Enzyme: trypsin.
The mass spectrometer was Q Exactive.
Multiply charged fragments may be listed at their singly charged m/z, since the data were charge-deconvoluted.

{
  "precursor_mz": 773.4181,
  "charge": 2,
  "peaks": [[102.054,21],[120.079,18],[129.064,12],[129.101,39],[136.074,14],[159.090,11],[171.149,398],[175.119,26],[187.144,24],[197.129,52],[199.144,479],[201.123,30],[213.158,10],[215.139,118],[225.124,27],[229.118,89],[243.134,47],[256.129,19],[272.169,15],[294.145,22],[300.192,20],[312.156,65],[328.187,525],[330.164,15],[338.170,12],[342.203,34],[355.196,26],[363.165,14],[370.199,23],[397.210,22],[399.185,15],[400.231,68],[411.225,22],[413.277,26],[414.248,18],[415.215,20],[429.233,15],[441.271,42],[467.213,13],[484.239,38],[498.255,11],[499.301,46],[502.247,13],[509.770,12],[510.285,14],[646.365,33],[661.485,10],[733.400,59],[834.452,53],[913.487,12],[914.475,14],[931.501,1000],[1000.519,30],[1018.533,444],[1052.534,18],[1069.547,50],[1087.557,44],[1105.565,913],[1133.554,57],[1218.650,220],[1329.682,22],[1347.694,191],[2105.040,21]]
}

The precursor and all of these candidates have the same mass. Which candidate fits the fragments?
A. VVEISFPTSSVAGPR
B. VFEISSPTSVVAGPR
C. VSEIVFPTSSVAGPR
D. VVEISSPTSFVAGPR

D; VVEISSPTSFVAGPR.

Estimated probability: 99%
Peak labels: 102.05 Imm-E; 120.08 Imm-F; 129.06 internal AG; 171.15 a2; 175.12 y1; 199.14 b2; 201.12 internal IS; 215.14 internal EI-28; 225.12 internal EI-18; 229.12 internal VE; 243.13 internal EI; 272.17 y2; 300.19 a3; 312.16 internal EIS-18; 328.19 b3; 330.16 internal EIS; 342.20 internal VEI; 400.23 y4; 413.28 a4; 429.23 internal VEIS; 441.27 b4; 499.30 y5; 509.77 y10^2; 646.37 y6; 733.40 y7; 834.45 y8; 913.49 y9-18; 914.48 y9-17; 931.50 y9; 1000.52 y10-18; 1018.53 y10; 1087.56 y11-18; 1105.57 y11; 1218.65 y12; 1329.68 y13-18; 1347.69 y13